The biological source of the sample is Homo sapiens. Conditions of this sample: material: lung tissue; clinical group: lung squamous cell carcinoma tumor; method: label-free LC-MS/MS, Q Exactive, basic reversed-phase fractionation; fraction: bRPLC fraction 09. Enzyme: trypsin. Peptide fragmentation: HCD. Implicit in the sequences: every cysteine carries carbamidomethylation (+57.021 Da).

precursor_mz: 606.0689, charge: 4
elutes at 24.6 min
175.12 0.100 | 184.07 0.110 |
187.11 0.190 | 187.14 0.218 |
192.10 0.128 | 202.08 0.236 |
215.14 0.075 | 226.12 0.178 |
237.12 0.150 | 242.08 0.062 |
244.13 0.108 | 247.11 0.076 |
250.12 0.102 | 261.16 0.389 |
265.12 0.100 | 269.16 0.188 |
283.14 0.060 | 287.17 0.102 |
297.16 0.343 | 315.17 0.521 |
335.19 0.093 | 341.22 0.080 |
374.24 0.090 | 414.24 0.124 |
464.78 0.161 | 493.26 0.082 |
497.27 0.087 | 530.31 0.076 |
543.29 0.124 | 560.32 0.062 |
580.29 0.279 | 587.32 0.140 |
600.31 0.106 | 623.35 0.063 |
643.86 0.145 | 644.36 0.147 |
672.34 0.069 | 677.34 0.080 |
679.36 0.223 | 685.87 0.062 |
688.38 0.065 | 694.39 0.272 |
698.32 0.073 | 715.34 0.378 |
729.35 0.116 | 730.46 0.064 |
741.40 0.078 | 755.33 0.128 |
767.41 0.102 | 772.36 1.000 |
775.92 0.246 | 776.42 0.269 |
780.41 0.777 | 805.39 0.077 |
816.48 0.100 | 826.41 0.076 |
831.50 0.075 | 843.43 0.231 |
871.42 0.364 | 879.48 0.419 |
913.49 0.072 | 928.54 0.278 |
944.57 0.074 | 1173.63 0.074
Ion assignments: 244.13 is y2-NH3; 261.16 is y2; 374.24 is y3; 543.29 is b4; 560.32 is y4; 587.32 is y9²⁺; 600.31 is b5; 643.86 is y10²⁺; 644.36 is y10²⁺ iso1; 685.87 is y11-NH3²⁺; 688.38 is y5; 694.39 is y11²⁺; 698.32 is b6-NH3; 715.34 is b6; 755.33 is b7-NH3; 767.41 is y12-NH3²⁺; 772.36 is b7; 775.92 is y12²⁺; 776.42 is y12²⁺ iso1; 816.48 is y6; 843.43 is a8; 871.42 is b8; 944.57 is y7; 1173.63 is y9
Sequence: [Carbamyl]-LRTEGDGVYTLNDKKQWINK
How sure: 99%
PTMs: carbamylation on the N-terminus; Elemental formula: C106H169N31O34; Error: +0.7 ppm; Cleavages seen: 14 of 19; Measured neutral mass: 2420.246 Da; Order taken from the database: L1-E4, N12-D13, N19-K20